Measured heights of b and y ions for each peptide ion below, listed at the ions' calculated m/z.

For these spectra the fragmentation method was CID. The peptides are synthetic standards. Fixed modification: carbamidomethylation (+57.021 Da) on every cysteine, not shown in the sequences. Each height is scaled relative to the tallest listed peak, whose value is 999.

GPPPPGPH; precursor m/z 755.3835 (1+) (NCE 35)
310.151, 20 = y3+
349.187, 30 = b4+
407.204, 90 = y4+
503.261, 70 = b6+
504.257, 240 = y5+
600.314, 50 = b7+
601.309, 999 = y6+

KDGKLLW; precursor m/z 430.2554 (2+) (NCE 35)
205.097, 619 = y1+
215.126, 20 = b4++
244.129, 60 = b2+
301.151, 50 = b3+
318.181, 160 = y2+
328.211, 130 = b6++
366.208, 10 = y6++
542.330, 120 = b5+
559.360, 20 = y4+
616.382, 220 = y5+
655.414, 839 = b6+
731.409, 999 = y6+

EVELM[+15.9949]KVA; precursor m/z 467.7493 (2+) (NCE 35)
189.123, 54 = y2+
229.118, 268 = b2+
317.218, 392 = y3+
353.694, 89 = y6++
358.161, 36 = b3+
373.691, 18 = b6++
423.225, 999 = b7++
577.338, 178 = y5+
618.280, 36 = b5+
706.380, 214 = y6+
746.375, 71 = b6+
805.449, 36 = y7+
845.444, 71 = b7+

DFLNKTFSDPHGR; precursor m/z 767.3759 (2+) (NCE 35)
263.103, 40 = b2+
376.187, 30 = b3+
466.252, 999 = y4+
490.230, 40 = b4+
522.765, 10 = y9++
579.786, 70 = y10++
581.279, 50 = y5+
618.325, 30 = b5+
636.328, 60 = y11++
668.311, 80 = y6+
680.320, 10 = b12++
709.862, 140 = y12++
719.372, 70 = b6+
815.379, 140 = y7+
866.441, 30 = b7+
916.427, 300 = y8+
953.473, 60 = b8+
1044.522, 60 = y9+
1068.500, 490 = b9+
1158.565, 50 = y10+
1302.611, 10 = b11+
1359.633, 20 = b12+

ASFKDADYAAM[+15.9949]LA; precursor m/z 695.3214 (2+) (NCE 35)
203.139, 20 = y2+
350.174, 80 = y3+
421.212, 100 = y4+
434.240, 20 = b4+
485.219, 20 = b9++
492.249, 80 = y5+
520.738, 80 = b10++
549.267, 20 = b5+
594.255, 999 = b11++
616.287, 50 = y11++
620.304, 80 = b6+
650.798, 849 = b12++
655.312, 80 = y6+
659.803, 40 = y12++
735.331, 110 = b7+
770.339, 40 = y7+
898.394, 200 = b8+
956.403, 30 = y9+
969.431, 200 = b9+
1040.468, 180 = b10+
1084.498, 10 = y10+
1187.504, 250 = b11+

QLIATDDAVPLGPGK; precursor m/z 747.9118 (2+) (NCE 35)
242.150, 20 = b2+
301.187, 30 = y3+
355.234, 70 = b3+
358.208, 70 = y4+
426.271, 20 = b4+
527.319, 20 = b5+
568.345, 999 = y6+
570.798, 10 = y12++
627.340, 20 = y13++
642.346, 20 = b6+
667.414, 80 = y7+
828.410, 30 = b8+
853.478, 60 = y9+
927.478, 320 = b9+
968.505, 100 = y10+
1069.552, 140 = y11+
1137.615, 30 = b11+
1140.589, 180 = y12+
1194.636, 30 = b12+
1253.674, 90 = y13+

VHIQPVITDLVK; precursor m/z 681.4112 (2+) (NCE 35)
237.135, 529 = b2+
350.219, 509 = b3+
359.265, 50 = y3+
442.776, 10 = y8++
474.292, 20 = y4+
478.277, 360 = b4+
502.282, 20 = b9++
558.824, 20 = b10++
575.330, 60 = b5+
631.877, 350 = y11++
674.398, 20 = b6+
688.424, 20 = y6+
787.482, 70 = b7+
884.545, 999 = y8+
888.530, 10 = b8+
1003.557, 80 = b9+
1012.604, 460 = y9+
1116.641, 50 = b10+
1125.688, 979 = y10+
1215.710, 60 = b11+

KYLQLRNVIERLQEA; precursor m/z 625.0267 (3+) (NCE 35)
508.306, 30 = b8++
564.848, 20 = b9++
614.344, 30 = y10++
616.341, 20 = y5+
670.886, 40 = y11++
734.915, 100 = y12++
745.384, 50 = y6+
763.962, 20 = b12++
791.457, 509 = y13++
827.991, 60 = b13++
858.468, 50 = y7+
872.989, 999 = y14++
892.513, 10 = b14++

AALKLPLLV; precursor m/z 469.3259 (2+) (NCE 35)
143.081, 10 = b2+
231.170, 90 = y2+
256.166, 20 = b3+
354.244, 10 = b7++
384.261, 30 = b4+
398.289, 90 = y7++
410.786, 999 = b8++
441.307, 60 = y4+
497.345, 80 = b5+
554.391, 50 = y5+
682.486, 60 = y6+
707.481, 310 = b7+
795.570, 110 = y7+
820.565, 450 = b8+

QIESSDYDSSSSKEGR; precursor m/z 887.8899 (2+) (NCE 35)
361.183, 77 = y3+
558.252, 154 = y10++
576.310, 154 = y5+
660.284, 77 = b6+
663.342, 154 = y6+
702.797, 384 = y13++
750.374, 154 = y7+
767.319, 384 = y14++
823.347, 77 = b7+
837.406, 999 = y8+
938.374, 230 = b8+
952.433, 307 = y9+
1115.496, 692 = y10+
1230.523, 154 = y11+
1317.555, 154 = y12+
1404.587, 230 = y13+
1533.630, 154 = y14+

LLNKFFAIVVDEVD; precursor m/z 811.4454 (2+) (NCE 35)
341.218, 10 = b3+
417.747, 10 = b7++
469.313, 40 = b4+
477.183, 60 = y4+
523.823, 50 = b9++
573.358, 50 = b10++
576.251, 150 = y5+
616.382, 60 = b5+
630.871, 120 = b11++
641.340, 40 = y11++
675.320, 729 = y6+
695.392, 529 = b12++
698.361, 140 = y12++
744.927, 749 = b13++
754.903, 280 = y13++
763.450, 280 = b6+
788.404, 360 = y7+
834.487, 190 = b7+
859.441, 140 = y8+
947.571, 999 = b8+
1006.509, 70 = y9+
1046.640, 370 = b9+
1145.708, 340 = b10+
1153.578, 20 = y10+
1260.735, 80 = b11+
1281.672, 20 = y11+
1389.778, 90 = b12+
1395.715, 10 = y12+

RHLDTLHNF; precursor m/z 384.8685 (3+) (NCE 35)
147.587, 64 = b2++
166.086, 128 = y1+
204.129, 106 = b3++
261.643, 999 = b4++
280.129, 298 = y2+
294.167, 531 = b2+
312.167, 106 = b5++
316.164, 43 = y5++
368.709, 43 = b6++
373.677, 255 = y6++
407.251, 85 = b3+
417.188, 85 = y3+
430.219, 85 = y7++
437.238, 829 = b7++
494.260, 213 = b8++
522.278, 106 = b4+
530.272, 106 = y4+
623.326, 43 = b5+
631.320, 319 = y5+
736.410, 255 = b6+
746.347, 170 = y6+